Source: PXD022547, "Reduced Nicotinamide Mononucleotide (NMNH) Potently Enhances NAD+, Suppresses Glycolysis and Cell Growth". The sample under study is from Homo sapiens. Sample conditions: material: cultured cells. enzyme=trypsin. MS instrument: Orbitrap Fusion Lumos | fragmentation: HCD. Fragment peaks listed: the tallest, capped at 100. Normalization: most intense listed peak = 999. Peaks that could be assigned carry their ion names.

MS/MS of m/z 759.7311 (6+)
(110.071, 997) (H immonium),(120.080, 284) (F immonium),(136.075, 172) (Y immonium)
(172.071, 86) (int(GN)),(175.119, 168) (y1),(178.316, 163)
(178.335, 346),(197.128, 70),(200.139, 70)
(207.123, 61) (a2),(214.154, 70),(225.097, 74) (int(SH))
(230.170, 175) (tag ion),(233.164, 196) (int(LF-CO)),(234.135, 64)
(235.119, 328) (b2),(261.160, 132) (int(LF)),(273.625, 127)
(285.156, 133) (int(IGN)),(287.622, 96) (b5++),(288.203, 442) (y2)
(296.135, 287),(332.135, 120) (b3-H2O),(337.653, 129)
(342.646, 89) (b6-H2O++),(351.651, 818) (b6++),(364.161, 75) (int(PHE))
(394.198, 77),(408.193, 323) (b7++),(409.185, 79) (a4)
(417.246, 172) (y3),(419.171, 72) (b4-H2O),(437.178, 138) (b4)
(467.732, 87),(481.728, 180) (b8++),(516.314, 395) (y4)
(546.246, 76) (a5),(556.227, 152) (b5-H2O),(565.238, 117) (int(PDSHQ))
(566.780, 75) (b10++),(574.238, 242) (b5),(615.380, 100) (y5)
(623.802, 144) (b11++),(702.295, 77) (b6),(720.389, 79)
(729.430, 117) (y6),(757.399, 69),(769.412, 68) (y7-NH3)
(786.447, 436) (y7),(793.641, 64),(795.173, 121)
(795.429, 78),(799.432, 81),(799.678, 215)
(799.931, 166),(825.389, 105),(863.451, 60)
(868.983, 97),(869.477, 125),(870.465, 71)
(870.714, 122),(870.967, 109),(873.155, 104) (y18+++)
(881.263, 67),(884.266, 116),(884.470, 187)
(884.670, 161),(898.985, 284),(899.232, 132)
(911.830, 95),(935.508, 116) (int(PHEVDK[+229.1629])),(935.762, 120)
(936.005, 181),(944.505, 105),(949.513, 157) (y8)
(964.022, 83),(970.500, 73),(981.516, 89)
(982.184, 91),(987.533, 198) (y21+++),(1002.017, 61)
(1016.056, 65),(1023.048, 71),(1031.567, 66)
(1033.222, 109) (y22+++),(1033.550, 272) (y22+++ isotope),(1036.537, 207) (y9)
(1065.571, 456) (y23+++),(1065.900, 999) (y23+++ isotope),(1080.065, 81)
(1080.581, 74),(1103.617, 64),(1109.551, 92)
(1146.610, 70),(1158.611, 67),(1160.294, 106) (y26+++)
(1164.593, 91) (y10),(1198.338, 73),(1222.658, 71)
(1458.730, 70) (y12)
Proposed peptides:
* HPDSHQLFIGNLPHEVDK[+229.1629]SELK[+229.1629]DFFQSYGNVVELR (confidence 99%)
Calculated mass: 4552.3545 Da; Precursor error: -2.5 ppm; Cleavages seen: 24 of 34; Protein match: Ras GTPase-activating protein-binding protein 1 (G3BP1, Q13283); Protein's organism: Homo sapiens; Observed mass: 4552.343 Da; Residues whose order the peaks leave open: H1-P2, D3-S4, E15-D17, K18-D23